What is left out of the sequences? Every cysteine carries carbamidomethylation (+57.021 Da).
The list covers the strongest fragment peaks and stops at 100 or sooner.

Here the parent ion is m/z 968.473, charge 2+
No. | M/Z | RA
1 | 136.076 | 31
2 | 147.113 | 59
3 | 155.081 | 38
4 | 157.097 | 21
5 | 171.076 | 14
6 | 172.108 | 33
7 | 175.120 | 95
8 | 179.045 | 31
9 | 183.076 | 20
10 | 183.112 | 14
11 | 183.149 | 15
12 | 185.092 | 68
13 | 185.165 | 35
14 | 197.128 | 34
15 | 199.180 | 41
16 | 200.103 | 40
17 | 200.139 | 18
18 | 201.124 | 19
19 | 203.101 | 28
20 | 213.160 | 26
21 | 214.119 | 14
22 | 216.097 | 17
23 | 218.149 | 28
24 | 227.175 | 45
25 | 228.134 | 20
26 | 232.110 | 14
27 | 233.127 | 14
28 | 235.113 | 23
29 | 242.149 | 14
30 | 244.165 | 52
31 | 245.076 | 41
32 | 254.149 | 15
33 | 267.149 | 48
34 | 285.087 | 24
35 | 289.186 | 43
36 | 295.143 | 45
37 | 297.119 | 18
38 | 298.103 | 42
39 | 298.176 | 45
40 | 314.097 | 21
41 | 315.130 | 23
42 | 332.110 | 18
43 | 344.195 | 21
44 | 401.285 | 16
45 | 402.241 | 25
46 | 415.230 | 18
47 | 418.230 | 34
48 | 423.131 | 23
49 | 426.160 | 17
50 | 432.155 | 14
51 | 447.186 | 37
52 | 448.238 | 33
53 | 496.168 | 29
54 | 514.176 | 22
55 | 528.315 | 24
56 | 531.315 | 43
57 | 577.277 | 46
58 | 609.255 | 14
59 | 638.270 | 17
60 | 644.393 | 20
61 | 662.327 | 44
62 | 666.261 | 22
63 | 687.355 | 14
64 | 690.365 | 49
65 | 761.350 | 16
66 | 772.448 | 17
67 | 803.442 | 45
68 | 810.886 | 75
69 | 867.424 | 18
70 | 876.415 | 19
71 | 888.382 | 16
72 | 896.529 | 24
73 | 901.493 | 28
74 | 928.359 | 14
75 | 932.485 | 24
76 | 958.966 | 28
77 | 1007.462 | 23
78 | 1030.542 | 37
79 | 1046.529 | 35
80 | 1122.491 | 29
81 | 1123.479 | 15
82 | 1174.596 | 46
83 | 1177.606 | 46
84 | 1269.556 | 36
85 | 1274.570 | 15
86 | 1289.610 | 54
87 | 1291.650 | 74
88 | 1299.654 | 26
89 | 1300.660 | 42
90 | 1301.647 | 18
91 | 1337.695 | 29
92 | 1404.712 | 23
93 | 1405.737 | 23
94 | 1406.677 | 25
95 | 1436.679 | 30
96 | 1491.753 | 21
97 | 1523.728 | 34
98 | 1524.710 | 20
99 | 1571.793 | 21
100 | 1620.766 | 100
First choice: TTLPSFDQNELLECIR
Assignment confidence: 0.90
Modified residues: only the fixed ones
Molecular formula: C83H134N22O29S
Monoisotopic mass: 1934.9408 Da
Explained intensity: 28%
Backbone bonds with an ion: 13 of 15
Taxon: Taeniopygia guttata
Stretches of unproven order: C14-I15
Fragment ions:
- 175.12: y1
- 448.24: y3
- 577.28: y4
- 690.37: y5
- 803.44: y6
- 932.49: y7
- 1046.53: y8
- 1174.60: y9
- 1289.61: y10
- 1436.68: y11
- 1523.73: y12
- 1620.77: y13
- 810.89: y13^2+
- 867.42: y14^2+
- 203.10: b2
- 185.09: b2-18
- 298.18: b3-18
- 447.19: int PSFD
Apparently also in the isolation window: QADESLNFEEQILEAAK, 2+, precursor 967.97. Ions: y1 147.11, b2 200.10, y2 218.15, y3 289.19, b3 315.13, y4 418.23, y5 531.32, y6 644.39, y8 901.49, y9 1030.54, y10 1177.61, y11 1291.65

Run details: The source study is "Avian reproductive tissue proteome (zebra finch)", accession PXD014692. The sample was taken from Taeniopygia guttata. Conditions of this sample: run type: fraction series; extract: RIPA buffer protein extract, SDS-PAGE in-gel tryptic digest. Proteolysis: trypsin. Fragmentation by HCD; spectra measured on Q Exactive.